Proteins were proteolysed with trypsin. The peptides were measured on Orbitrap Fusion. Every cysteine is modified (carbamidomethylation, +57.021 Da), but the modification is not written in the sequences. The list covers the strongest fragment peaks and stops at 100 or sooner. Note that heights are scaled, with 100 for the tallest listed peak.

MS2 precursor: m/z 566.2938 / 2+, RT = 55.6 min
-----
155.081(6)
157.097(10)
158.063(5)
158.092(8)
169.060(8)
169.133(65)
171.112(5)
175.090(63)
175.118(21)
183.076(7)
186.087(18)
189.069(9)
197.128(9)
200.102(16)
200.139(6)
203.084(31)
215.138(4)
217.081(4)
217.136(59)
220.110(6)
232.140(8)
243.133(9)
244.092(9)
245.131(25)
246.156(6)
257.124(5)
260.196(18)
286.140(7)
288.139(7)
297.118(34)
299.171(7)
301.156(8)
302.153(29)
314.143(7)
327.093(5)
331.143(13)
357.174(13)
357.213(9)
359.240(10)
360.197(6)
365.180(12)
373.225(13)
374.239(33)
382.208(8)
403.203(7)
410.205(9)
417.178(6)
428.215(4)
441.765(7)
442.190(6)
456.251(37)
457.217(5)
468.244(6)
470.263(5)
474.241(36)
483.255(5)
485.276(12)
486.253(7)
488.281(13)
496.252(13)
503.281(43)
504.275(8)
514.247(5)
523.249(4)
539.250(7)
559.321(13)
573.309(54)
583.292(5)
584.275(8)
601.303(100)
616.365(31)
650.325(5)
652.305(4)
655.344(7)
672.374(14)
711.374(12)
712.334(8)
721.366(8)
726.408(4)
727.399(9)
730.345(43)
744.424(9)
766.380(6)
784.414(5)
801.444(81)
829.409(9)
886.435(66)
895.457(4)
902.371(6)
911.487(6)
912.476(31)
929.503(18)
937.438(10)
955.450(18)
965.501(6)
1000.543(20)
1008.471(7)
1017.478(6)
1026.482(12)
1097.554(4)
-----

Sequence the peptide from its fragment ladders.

The neutral mass calculated from the precursor m/z 566.2938 and charge 2+ is 1130.573 Da.

y series, read from the C-terminus, beginning at water plus a proton (19.018):
y2 260.196: +241.178 = a gap that fits K + L/I (order open)
y3 374.239: +114.043 = N
y4 503.281: +129.042 = E
y5 616.365: +113.084 = L/I
y6 744.424: +128.059 = Q
y7 801.444: +57.020 = G
y8 929.503: +128.059 = Q
y9 1000.543: +71.040 = A
Delta mass, final y ion to intact peptide (MH+): 131.04 = M

b ladder (N-terminus first), start = proton (1.007):
b2 203.084: +202.077 = a gap that fits A + M, or D + S, or T + T (order open)
b3 331.143: +128.059 = Q

Combined: MAQGQLEN[gap 241.178]. These steps give only the mass of each gap. L is written for L/I.

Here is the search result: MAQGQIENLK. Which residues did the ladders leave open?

241.178 Da is LK, whose residues add up to 241.179.
Peptide mass: 1130.575 Da (calculated).

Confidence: firm, 99%
Assignments: {"175.090": "a2", "203.084": "b2", "257.124": "int. AQG", "260.196": "y2", "299.171": "int. GQI", "314.143": "int. QGQ", "331.143": "b3", "357.174": "int. IEN", "357.213": "y3-NH3", "374.239": "y3", "428.215": "int. GQIE", "456.251": "y8-H2O++", "470.263": "int. IENL", "485.276": "y4-H2O", "486.253": "y4-NH3", "503.281": "y4", "616.365": "y5", "726.408": "y6-H2O", "727.399": "y6-NH3", "744.424": "y6", "784.414": "y7-NH3", "801.444": "y7", "911.487": "y8-H2O", "912.476": "y8-NH3", "929.503": "y8", "1000.543": "y9"}
Probably mixed in: EDIRPGATDAVVNQGR (3+), giving y1 175.118, y2 232.140, y3 360.197, y4 474.241, y5 573.309, y6 672.374, b9 955.450, b10 1026.482